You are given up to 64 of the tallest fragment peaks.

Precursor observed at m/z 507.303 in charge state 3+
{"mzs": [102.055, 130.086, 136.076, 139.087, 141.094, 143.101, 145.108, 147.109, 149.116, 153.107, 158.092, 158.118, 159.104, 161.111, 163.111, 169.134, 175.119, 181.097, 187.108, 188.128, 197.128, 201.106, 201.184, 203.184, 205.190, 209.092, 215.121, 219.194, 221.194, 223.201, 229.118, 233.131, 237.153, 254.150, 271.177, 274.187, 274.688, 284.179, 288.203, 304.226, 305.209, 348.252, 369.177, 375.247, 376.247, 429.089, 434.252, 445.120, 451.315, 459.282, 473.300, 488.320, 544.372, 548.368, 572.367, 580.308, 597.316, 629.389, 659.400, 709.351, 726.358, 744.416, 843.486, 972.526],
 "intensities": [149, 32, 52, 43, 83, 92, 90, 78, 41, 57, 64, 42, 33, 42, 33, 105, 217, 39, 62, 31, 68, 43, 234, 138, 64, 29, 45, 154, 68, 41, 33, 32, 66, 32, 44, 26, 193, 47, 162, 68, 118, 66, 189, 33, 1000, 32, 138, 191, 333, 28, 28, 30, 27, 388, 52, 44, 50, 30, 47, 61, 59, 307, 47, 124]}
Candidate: [+304.2054]-APVGDVEPK[+304.2054] - firm, 99%
Mods: an iTRAQ 8-plex tag on the N-terminus and an iTRAQ 8-plex tag on K9 | Molecular formula: C54[13C]14H114N16[15N]2O20 | Cleavages seen: 8 of 8 | Protein match: Protein piccolo (Pclo, Q9JKS6) | Residues: 700-708 | Residues whose order the peaks leave open: none
Peak labels: 102.055 -> imm E, 169.134 -> int(PV-CO), 197.128 -> int(PV), 229.118 -> int(VE), 254.150 -> int(PVG), 274.688 -> y2++, 305.209 -> whole tag, 348.252 -> a1, 369.177 -> int(PVGD), 376.247 -> b1, 451.315 -> y1, 473.300 -> b2, 544.372 -> a3, 548.368 -> y2, 572.367 -> b3, 629.389 -> b4, 659.400 -> y3-H2O, 744.416 -> b5, 843.486 -> b6, 972.526 -> b7

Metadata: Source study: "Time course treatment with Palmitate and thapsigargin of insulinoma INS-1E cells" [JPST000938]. The sample comes from Rattus rattus. Experimental condition: material: INS-1E insulinoma cells; strain: INS-1E. Protein cleavage by trypsin. Acquisition: HCD on LTQ Orbitrap Velos.